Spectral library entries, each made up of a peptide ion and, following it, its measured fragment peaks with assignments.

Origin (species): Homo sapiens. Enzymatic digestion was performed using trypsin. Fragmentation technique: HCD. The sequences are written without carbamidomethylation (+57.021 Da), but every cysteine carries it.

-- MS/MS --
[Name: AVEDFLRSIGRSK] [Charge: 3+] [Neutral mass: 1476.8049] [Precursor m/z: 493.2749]
mz[102.06]=192 immonium E
mz[110.07]=290
mz[120.08]=468 immonium F
mz[129.10]=357 y(1)-H2O
mz[130.09]=138 y(1)-NH3
mz[132.08]=156
mz[143.12]=5786 a(2)
mz[156.08]=278
mz[159.09]=309
mz[170.06]=422
mz[171.11]=1439 b(2)
mz[201.12]=167 int SI
mz[213.09]=119
mz[229.12]=121 int VE
mz[235.12]=259
mz[245.08]=132 int ED
mz[253.13]=428
mz[402.24]=152 y(7)²⁺
mz[430.57]=172
mz[447.27]=259 y(4)
mz[458.79]=217 y(8)²⁺
mz[468.27]=432
mz[523.81]=223 y(9)-NH3²⁺
mz[525.79]=508
mz[532.32]=1522 y(9)²⁺
mz[537.79]=196
mz[546.79]=106
mz[581.31]=517
mz[589.83]=1991 y(10)²⁺
mz[590.31]=2566
mz[636.34]=100
mz[636.84]=143
mz[637.34]=206
mz[639.85]=278
mz[645.35]=1045 y(11)-H2O²⁺
mz[645.85]=1614 y(11)-NH3²⁺
mz[647.38]=208 y(6)
mz[654.36]=10000 y(11)²⁺
mz[695.38]=118 y(12)-NH3²⁺
mz[703.89]=972 y(12)²⁺
Reliability: 99%

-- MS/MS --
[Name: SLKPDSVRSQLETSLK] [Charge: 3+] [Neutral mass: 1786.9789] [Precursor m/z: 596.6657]
mz[101.07]=560 immonium Q
mz[102.06]=242 immonium E
mz[110.07]=384
mz[120.08]=477
mz[129.07]=243
mz[129.10]=9360 y(1)-H2O
mz[130.09]=903 y(1)-NH3
mz[136.08]=521
mz[140.07]=566
mz[147.11]=1628 y(1)
mz[159.08]=302
mz[168.07]=555
mz[173.13]=2455 a(2)
mz[185.09]=614
mz[201.12]=931 b(2)
mz[203.10]=3931
mz[213.09]=300
mz[214.12]=213
mz[231.10]=4585
mz[242.19]=327 y(2)-H2O
mz[244.09]=370
mz[260.20]=417 y(2)
mz[310.18]=607
mz[330.17]=262
mz[347.23]=298 y(3)
mz[356.07]=275
mz[357.07]=422
mz[448.27]=410 y(4)
mz[457.24]=628
mz[487.76]=226
mz[524.29]=516
mz[529.96]=1997 y(14)³⁺
mz[591.79]=399
mz[604.31]=210
mz[607.80]=324
mz[624.35]=1390 y(11)²⁺
mz[643.30]=220
mz[647.83]=317
mz[648.33]=404
mz[649.32]=243
mz[655.83]=216
mz[661.33]=490
mz[664.84]=212
mz[681.86]=408 y(12)²⁺
mz[712.38]=237 b(13)-H2O²⁺
mz[712.87]=259 b(13)-NH3²⁺
mz[716.82]=321
mz[721.39]=683 b(13)²⁺
mz[730.39]=10000 y(13)²⁺
mz[748.36]=811
mz[760.88]=251
mz[764.39]=252
mz[764.90]=267 b(14)²⁺
mz[794.44]=1595 y(14)²⁺
mz[845.38]=371
mz[862.41]=2183
mz[944.44]=278
mz[961.47]=2805
mz[973.46]=359
mz[974.49]=215
mz[1012.50]=434
mz[1021.49]=299
mz[1200.58]=331
mz[1313.65]=277
Reliability: 99%

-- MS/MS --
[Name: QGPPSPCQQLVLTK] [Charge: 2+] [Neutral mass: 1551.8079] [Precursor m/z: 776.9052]
mz[101.07]=4933 a(1)
mz[120.08]=5919
mz[129.10]=7912 y(1)-H2O
mz[130.09]=2932 y(1)-NH3
mz[136.08]=3376
mz[147.11]=7367 y(1)
mz[171.08]=1666
mz[173.13]=10000
mz[187.11]=1664
mz[187.14]=2349
mz[198.09]=1557
mz[201.12]=5807
mz[215.14]=2125
mz[216.10]=2343
mz[233.17]=6137
mz[234.15]=9052
mz[242.15]=2968
mz[248.16]=2771 y(2)
mz[258.14]=1626
mz[261.16]=6284
mz[266.11]=1968 b(3)-NH3
mz[283.14]=1981 b(3)
mz[298.21]=2005
mz[310.18]=2289
mz[311.17]=1685
mz[347.23]=3962
mz[361.25]=2042 y(3)
mz[367.20]=6694
mz[460.31]=1535 y(4)
mz[480.28]=3322
mz[518.76]=4097
mz[527.77]=2775
mz[551.31]=3655
mz[562.77]=1614
mz[571.28]=2207
mz[627.82]=1683
mz[679.36]=2383
mz[679.70]=5673
mz[680.03]=4132
mz[684.37]=8591 y(12)²⁺
mz[698.38]=2426
mz[731.46]=1952
mz[767.90]=4446 parent-H2O²⁺
mz[812.43]=3434
mz[834.44]=1541
mz[834.95]=1911
mz[920.45]=1988
mz[921.48]=3507
mz[926.47]=8655
mz[970.00]=1651
mz[970.51]=4321
mz[1019.05]=3011
mz[1019.53]=1586
mz[1037.51]=2713
mz[1049.52]=2594
mz[1050.51]=5077
mz[1054.53]=3831
mz[1079.57]=3447
mz[1086.59]=4676 y(9)
mz[1141.55]=3940
mz[1161.53]=1973
mz[1178.55]=2535
mz[1270.66]=1931
mz[1291.64]=2329
Reliability: 90%

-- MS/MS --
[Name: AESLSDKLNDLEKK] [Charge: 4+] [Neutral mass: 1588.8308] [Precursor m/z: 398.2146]
mz[102.06]=3113 immonium E
mz[104.05]=741
mz[110.07]=450
mz[120.08]=2373
mz[126.05]=401
mz[128.11]=390
mz[129.10]=6880 y(1)-H2O
mz[130.09]=1196 y(1)-NH3
mz[133.03]=724
mz[141.10]=460
mz[147.11]=1968 y(1)
mz[150.06]=2075
mz[155.08]=2135
mz[171.08]=671
mz[173.09]=5552 a(2)
mz[173.13]=10000 int SL-CO
mz[189.09]=358 int ES-CO
mz[199.07]=604 int ES-H2O
mz[201.09]=1993 b(2)
mz[201.12]=1693 int SL
mz[203.10]=381
mz[217.08]=511 int ES
mz[226.12]=715
mz[231.10]=408
mz[240.13]=769
mz[244.13]=436 int DK
mz[257.20]=371 y(2)-H2O
mz[259.17]=671 y(4)²⁺
mz[266.15]=412
mz[275.21]=1849 y(2)
mz[294.18]=533
mz[313.15]=405 int SDK-H2O
mz[316.15]=538 int LSD
mz[331.16]=494 int SDK
mz[343.16]=360 int LND
mz[386.24]=708 y(3)-H2O
mz[404.25]=802 y(3)
mz[415.19]=467
mz[426.23]=500
mz[444.24]=603 int LSDK
mz[457.92]=364
mz[485.78]=407 y(8)-NH3²⁺
mz[487.27]=469
mz[487.97]=330
mz[494.29]=1620 y(8)²⁺
mz[496.24]=514
mz[517.34]=781 y(4)
mz[522.79]=708
mz[551.81]=711 y(9)²⁺
mz[577.80]=346
mz[586.32]=946 y(10)-H2O²⁺
mz[586.82]=1183 y(10)-NH3²⁺
mz[595.32]=8711 y(10)²⁺
mz[631.32]=410
mz[632.36]=703 y(5)
mz[651.87]=891 y(11)²⁺
mz[673.31]=691
mz[682.31]=581
mz[695.38]=341 y(12)²⁺
mz[746.40]=1766 y(6)
mz[841.47]=359 y(7)-H2O
mz[859.49]=1876 y(7)
mz[860.48]=395
mz[915.43]=424
Reliability: 99%